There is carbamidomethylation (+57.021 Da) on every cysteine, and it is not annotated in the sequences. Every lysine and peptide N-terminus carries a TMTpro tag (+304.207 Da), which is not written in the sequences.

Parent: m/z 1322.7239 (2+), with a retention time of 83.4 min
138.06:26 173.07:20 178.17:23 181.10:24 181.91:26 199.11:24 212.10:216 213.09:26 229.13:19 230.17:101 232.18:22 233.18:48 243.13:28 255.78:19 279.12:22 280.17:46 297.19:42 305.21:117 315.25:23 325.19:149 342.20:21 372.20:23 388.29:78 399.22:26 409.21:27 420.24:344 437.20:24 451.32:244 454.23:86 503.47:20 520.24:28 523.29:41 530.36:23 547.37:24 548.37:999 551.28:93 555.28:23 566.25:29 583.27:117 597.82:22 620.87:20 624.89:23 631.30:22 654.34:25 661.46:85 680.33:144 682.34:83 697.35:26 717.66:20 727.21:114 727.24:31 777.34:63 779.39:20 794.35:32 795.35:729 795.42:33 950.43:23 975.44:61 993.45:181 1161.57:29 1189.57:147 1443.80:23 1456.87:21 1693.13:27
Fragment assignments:
- PT-H2O internal, 181.10
- PT internal, 199.11
- PN internal, 212.10
- DP internal, 213.09
- IE internal, 243.13
- intact tag, 305.21
- PNI internal, 325.19
- EVL internal, 342.20
- b1, 420.24
- y1, 451.32
- PNIE internal, 454.23
- a2, 523.29
- y2-H2O, 530.36
- y2, 548.37
- b2, 551.28
- PNIEE internal, 583.27
- y3, 661.46
- b3, 680.33
- PNIEEV internal, 682.34
- b4-H2O, 777.34
- b4, 795.35
- b6-H2O, 975.44
- b6, 993.45
- a8, 1161.57
- b8, 1189.57
Candidate sequences:
1) DMEDPTPVPNIEEVLLPK, probability 0.99
Modified residues: only the fixed ones
Elemental formula: C106[13C]14H196N22[15N]4O37S
Precursor error: +0.2 ppm
Matched intensity: 77%
Order not fixed by the main ion series: P5-T6, P7-V8, P9-L15

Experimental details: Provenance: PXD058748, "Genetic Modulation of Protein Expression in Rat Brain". Biological source: Rattus norvegicus. Sample details: material: whole brain. Protease used: trypsin. Tandem mass spectra were obtained on Orbitrap Fusion by means of HCD fragmentation.